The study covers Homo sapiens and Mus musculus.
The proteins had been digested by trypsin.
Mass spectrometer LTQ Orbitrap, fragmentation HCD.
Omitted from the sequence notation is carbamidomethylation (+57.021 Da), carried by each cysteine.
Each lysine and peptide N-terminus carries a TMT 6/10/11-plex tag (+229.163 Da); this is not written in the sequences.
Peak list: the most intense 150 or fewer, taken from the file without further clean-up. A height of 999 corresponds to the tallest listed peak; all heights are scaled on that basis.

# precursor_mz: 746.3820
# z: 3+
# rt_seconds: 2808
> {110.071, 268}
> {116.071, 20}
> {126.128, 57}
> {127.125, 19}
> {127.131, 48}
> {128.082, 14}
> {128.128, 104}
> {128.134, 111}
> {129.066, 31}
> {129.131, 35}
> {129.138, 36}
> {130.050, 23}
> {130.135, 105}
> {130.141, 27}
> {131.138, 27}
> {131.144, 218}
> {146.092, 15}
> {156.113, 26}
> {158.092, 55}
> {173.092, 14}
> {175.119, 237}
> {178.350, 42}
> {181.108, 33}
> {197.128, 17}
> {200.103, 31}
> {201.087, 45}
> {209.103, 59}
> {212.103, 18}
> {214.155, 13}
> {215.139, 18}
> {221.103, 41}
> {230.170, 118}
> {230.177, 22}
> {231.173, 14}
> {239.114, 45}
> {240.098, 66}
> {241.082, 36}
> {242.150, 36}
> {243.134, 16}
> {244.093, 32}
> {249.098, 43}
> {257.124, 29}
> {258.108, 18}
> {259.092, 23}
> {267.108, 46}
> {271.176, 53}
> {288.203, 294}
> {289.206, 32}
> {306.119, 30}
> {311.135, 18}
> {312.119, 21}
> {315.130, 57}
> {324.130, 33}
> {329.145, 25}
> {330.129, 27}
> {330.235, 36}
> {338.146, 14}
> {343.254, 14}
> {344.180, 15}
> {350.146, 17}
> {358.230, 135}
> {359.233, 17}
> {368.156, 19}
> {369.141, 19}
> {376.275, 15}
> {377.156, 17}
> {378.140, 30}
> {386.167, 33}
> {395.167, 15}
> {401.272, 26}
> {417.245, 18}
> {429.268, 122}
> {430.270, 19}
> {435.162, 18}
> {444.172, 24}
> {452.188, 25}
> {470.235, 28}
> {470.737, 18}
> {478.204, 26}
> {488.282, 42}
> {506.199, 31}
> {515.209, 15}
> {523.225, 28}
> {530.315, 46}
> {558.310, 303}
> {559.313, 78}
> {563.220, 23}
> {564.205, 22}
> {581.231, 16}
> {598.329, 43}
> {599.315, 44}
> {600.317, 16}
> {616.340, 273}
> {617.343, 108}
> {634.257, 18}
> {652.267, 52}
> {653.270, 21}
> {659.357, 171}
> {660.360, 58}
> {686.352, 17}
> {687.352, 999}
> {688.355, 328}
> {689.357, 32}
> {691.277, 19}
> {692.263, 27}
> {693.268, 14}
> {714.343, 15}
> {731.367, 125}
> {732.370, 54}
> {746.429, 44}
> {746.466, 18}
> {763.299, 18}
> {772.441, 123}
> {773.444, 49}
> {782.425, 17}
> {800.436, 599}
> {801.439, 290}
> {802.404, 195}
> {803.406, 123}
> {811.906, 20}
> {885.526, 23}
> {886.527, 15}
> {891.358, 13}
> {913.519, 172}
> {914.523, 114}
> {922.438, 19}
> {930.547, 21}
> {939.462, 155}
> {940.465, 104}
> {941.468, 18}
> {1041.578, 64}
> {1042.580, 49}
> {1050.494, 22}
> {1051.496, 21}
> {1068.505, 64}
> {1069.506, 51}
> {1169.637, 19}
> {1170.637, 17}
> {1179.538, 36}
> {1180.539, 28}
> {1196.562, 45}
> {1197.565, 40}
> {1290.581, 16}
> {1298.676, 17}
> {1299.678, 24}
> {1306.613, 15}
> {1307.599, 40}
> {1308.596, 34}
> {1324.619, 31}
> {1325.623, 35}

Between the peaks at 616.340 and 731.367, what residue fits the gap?
A residue mass of 115.027, that of aspartate (D), matches the observed gap of 115.027.

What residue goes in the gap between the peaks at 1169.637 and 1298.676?
For a gap of 129.039, the match is glutamate (E), with residue mass 129.043.

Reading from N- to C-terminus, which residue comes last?
R (arginine).

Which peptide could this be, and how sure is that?
1) QAEELIQQEHADQAEIR (prob. 99%)

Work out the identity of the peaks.
y1 +R = 175.119 | y2 +I = 288.203 | y3 +E = 417.245 | y4 +A = 488.282 | y5 +Q = 616.340 | y6 +D = 731.367 | y7 +A = 802.404 | y8 +H = 939.462 | y8^2 = 470.235 | y9 +E = 1068.505 | y10 +Q = 1196.562 | y11 +Q = 1324.619 | b1 +Q = 358.230 | b2 +A = 429.268 | b3 +E = 558.310 | b4 +E = 687.352 | b5 +L = 800.436 | b6 +I = 913.519 | b7 +Q = 1041.578 | b8 +Q = 1169.637 | b9 +E = 1298.676 | y1-NH3 = 158.092 | y2-NH3 = 271.176 | y5-H2O = 598.329 | y5-NH3 = 599.315 | y6-NH3 = 714.343 | y8-NH3 = 922.438 | y9-H2O = 1050.494 | y10-NH3 = 1179.538 | y11-H2O = 1306.613 | y11-NH3 = 1307.599 | b5-H2O = 782.425 | a1 = 330.235 | a2 = 401.272 | a3 = 530.315 | a4 = 659.357 | a5 = 772.441 | a6 = 885.526 | internal AE-CO = 173.092 | internal HA-CO = 181.108 | internal QA = 200.103 | internal AE = 201.087 | internal HA = 209.103 | internal IQ-CO = 214.155 | internal EL-CO = 215.139 | internal EH-CO = 239.114 | internal QE-H2O = 240.098 | internal EE-H2O = 241.082 | internal IQ = 242.150 | internal EL = 243.134 | internal DQ = 244.093 | internal EH-H2O = 249.098 | internal QQ = 257.124 | internal QE = 258.108 | internal EE = 259.092 | internal EH = 267.108 | internal QAE-H2O = 311.135 | internal AEE-H2O = 312.119 | internal ADQ = 315.130 | internal HAD = 324.130 | internal QAE = 329.145 | internal AEE = 330.129 | internal EHA = 338.146 | internal QQE-H2O = 368.156 | internal QEH-H2O = 377.156 | internal QQE = 386.167 | internal QEH = 395.167 | internal DQAE = 444.172 | internal HADQ = 452.188 | internal QQEH = 523.225 | imm(H) = 110.071 | tag ion = 230.170 | reporter = 126.128 | reporter = 127.125 | reporter = 127.131 | reporter = 128.128 | reporter = 128.134 | reporter = 129.131 | reporter = 129.138 | reporter = 130.135 | reporter = 130.141 | reporter = 131.138 | reporter = 131.144 | tag ion+i = 231.173 | y2+i = 289.206 | b1+i = 359.233 | b2+i = 430.270 | y8^2+i = 470.737 | b3+i = 559.313 | y5-NH3+i = 600.317 | y5+i = 617.343 | a4+i = 660.360 | b4+i = 688.355 | b4+2i = 689.357 | y6+i = 732.370 | a5+i = 773.444 | b5+i = 801.439 | y7+i = 803.406 | a6+i = 886.527 | b6+i = 914.523 | y8+i = 940.465 | y8+2i = 941.468 | b7+i = 1042.580 | y9-H2O+i = 1051.496 | y9+i = 1069.506 | b8+i = 1170.637 | y10-NH3+i = 1180.539 | y10+i = 1197.565 | b9+i = 1299.678 | y11-NH3+i = 1308.596 | y11+i = 1325.623

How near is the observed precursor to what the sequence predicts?
The theoretical value, m/z 746.3835, yields a relative error of -2.0 ppm.

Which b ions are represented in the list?
b1, b2, b3, b4, b5, b6, b7, b8 and b9.